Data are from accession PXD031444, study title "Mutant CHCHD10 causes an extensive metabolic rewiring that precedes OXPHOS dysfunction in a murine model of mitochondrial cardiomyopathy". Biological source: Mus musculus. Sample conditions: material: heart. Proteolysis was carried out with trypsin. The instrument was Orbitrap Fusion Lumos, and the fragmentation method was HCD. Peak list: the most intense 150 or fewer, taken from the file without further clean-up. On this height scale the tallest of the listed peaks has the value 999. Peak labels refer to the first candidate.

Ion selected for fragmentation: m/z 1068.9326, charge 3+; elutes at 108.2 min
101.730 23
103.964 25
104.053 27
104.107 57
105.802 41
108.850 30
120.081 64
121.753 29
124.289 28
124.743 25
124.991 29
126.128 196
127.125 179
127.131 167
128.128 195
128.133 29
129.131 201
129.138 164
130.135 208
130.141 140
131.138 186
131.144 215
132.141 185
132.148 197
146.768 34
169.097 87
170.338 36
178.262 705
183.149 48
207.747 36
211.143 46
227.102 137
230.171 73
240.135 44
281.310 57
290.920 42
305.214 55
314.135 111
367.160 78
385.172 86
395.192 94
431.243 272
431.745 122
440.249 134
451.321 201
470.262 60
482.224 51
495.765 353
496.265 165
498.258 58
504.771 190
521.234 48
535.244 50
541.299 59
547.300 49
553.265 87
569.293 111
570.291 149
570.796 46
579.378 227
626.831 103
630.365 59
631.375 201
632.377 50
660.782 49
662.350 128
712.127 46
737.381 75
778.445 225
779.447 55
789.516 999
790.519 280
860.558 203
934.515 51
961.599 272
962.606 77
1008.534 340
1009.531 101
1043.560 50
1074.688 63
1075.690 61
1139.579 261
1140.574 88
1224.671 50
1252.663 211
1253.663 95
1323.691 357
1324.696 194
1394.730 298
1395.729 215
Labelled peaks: imm(M) 104.053 | imm(F) 120.081 | reporter ion 126.128 | reporter ion 127.125 | reporter ion 127.131 | reporter ion 128.128 | reporter ion 128.133 | reporter ion 129.131 | reporter ion 129.138 | reporter ion 130.135 | reporter ion 130.141 | reporter ion 131.138 | reporter ion 131.144 | reporter ion 132.141 | reporter ion 132.148 | internal AP 169.097 | internal PI-CO 183.149 | internal PI 211.143 | internal PE 227.102 | internal AAP 240.135 | tag ion 305.214 | internal PES 314.135 | internal APES 385.172 | internal PAPE 395.192 | y1 451.321 | internal PAPES 482.224 | internal PESAL 498.258 | internal PAPESA 553.265 | internal PESALA 569.293 | y2 579.378 | b4 631.375 | b4+i 632.377 | b5 778.445 | b5+i 779.447 | y4 789.516 | y4+i 790.519 | y5 860.558 | y6 961.599 | y6+i 962.606 | b7 1008.534 | b7+i 1009.531 | y7 1074.688 | y7+i 1075.690 | b8 1139.579 | b8+i 1140.574 | a9 1224.671 | b9 1252.663 | b9+i 1253.663 | b10 1323.691 | b10+i 1324.696 | b11 1394.730 | b11+i 1395.729
Top candidate: (tmtpro)-GPTAFTEMLAAPAPESALAITAPIQK(tmtpro) [high]
Mods: a TMTpro tag on the N-terminus and a TMTpro tag on K26
Elemental formula: C133[13C]14H240N30[15N]4O42S
Monoisotopic mass: 3203.7761 Da
Error: -0.0 ppm
Share of listed intensity explained: 70%
Protein: Nascent polypeptide-associated complex subunit alpha, muscle-specific form (Naca, P70670)
Residues: 1781-1806